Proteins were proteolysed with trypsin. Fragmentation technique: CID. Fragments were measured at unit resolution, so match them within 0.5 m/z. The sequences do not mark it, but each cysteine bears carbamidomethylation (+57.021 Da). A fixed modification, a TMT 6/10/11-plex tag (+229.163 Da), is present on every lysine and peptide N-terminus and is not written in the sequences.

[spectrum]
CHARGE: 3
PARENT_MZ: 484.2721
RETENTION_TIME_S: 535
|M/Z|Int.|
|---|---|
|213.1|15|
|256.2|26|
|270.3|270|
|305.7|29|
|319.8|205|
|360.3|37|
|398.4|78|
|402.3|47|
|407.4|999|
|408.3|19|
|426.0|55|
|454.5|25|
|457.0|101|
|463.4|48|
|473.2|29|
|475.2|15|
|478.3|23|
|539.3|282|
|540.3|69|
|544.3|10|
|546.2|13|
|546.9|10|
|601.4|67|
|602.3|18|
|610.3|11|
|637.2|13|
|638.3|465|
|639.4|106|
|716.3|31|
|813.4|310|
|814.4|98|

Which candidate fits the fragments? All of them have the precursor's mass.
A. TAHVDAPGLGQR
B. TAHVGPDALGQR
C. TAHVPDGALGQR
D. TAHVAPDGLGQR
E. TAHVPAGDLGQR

TAHVPDGALGQR, listed as C.

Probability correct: 99%
Ion assignments:
270.3 → b3++
319.8 → b4++
360.3 → y3
398.4 → y8-H2O++
402.3 → b2
407.4 → y8++
426.0 → b6++
454.5 → b7++
457.0 → y9++
473.2 → y4
478.3 → parent-H2O+++
539.3 → b3
540.3 → b3 isotope
544.3 → y5
601.4 → y6
602.3 → y6 isotope
638.3 → b4
639.4 → b4 isotope
716.3 → y7
813.4 → y8
814.4 → y8 isotope